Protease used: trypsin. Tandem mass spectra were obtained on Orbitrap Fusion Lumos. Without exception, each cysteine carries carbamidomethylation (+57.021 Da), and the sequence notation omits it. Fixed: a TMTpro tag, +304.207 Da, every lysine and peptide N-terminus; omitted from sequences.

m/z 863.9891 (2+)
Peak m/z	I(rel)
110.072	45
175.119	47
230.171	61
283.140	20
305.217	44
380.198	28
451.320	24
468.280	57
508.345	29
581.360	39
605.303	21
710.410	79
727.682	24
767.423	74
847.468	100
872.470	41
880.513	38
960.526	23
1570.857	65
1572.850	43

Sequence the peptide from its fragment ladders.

The precursor ion (m/z 863.9891, charge 2+) has a neutral mass of 1725.964 Da.

y ions, from the C-terminus, starting at water plus a proton (19.018):
y1 451.320: +432.302 = K(+304.21)
y2 508.345: +57.025 = G
y 767.423: +259.078 = an unassigned stretch
y 880.513: +113.090 = L/I
Final y -> MH+: 846.46 = an unassigned stretch

b ladder, starting at 1.007 for a proton, read from the N-terminus:
b1 468.280: +467.273 = Y with the terminal +304.21
b2 581.360: +113.080 = L/I
b3 710.410: +129.050 = E
b4 847.468: +137.058 = H

Putting the steps together: YLEHL[259.078]GK. This is not a full sequence. Mass does not tell L from I, so L stands for either.

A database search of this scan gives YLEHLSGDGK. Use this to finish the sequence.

SGD accounts for the 259.078 gap (calc. 259.080).
The whole peptide comes to 1725.955 Da, against 1725.964 measured.

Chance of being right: 0.99
Marked peaks: 110.072: imm. H, 305.217: whole tag, 451.320: y1+, 468.280: b1+, 508.345: y2+, 581.360: b2+, 710.410: b3+, 767.423: y5+, 847.468: b4+, 880.513: y6+